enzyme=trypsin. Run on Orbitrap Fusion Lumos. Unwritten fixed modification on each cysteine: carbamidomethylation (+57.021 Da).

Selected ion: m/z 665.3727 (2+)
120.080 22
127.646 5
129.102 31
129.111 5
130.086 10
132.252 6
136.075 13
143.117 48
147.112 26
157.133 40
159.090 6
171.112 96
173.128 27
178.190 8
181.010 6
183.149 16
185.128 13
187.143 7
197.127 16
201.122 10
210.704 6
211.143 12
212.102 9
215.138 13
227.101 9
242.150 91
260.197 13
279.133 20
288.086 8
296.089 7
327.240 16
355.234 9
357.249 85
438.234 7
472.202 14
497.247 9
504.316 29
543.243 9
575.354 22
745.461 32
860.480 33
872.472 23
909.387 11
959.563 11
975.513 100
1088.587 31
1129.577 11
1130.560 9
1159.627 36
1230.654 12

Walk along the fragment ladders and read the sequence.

The uncharged mass of the precursor at m/z 665.3727 (2+) is 1328.731 Da.

y series, C-terminal residue first, counted from water plus a proton (19.018):
y1 147.112: +128.094 = K
y2 260.197: +113.085 = L/I
y3 357.249: +97.052 = P
y4 504.316: +147.067 = F
y5 575.354: +71.038 = A
y7 745.461: +170.107 = a gap (could be A + V, or G + L/I, in either order)
y8 860.480: +115.019 = tentatively D
y9 975.513: +115.033 = D
y10 1088.587: +113.074 = L/I
y11 1159.627: +71.040 = A
y12 1230.654: +71.027 = A
Spacing between the final y ion and MH+: 99.08 = V

Stepping through the b ions from the N-terminus, beginning from a proton (1.007):
b2 171.112: +170.105 = a gap (could be A + V, or G + L/I, in either order)
b3 242.150: +71.038 = A
b4 355.234: +113.084 = L/I

Result: VAALD[115.019 Da][170.107 Da]AFPLK, incomplete where a mass is shown. I and L are not distinguished.

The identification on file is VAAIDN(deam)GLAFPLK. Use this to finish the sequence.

115.019 Da is N(deam), whose residues add up to 115.027.
170.107 Da is GL, whose residues add up to 170.106.
Peptide mass: 1328.734 Da (calculated).

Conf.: 99%
Matched peaks: {"147.112": "y1+", "260.197": "y2+", "357.249": "y3+", "504.316": "y4+", "575.354": "y5+", "745.461": "y7+", "860.480": "y8+", "975.513": "y9+", "1088.587": "y10+", "1159.627": "y11+", "1230.654": "y12+", "171.112": "b2+", "242.150": "b3+", "355.234": "b4+", "129.102": "y1-H2O+", "130.086": "y1-NH3+", "143.117": "a2+", "327.240": "a4+", "157.133": "internal-AI-CO", "183.149": "internal-PL-CO", "185.128": "internal-AI", "211.143": "internal-PL", "120.080": "immonium F"}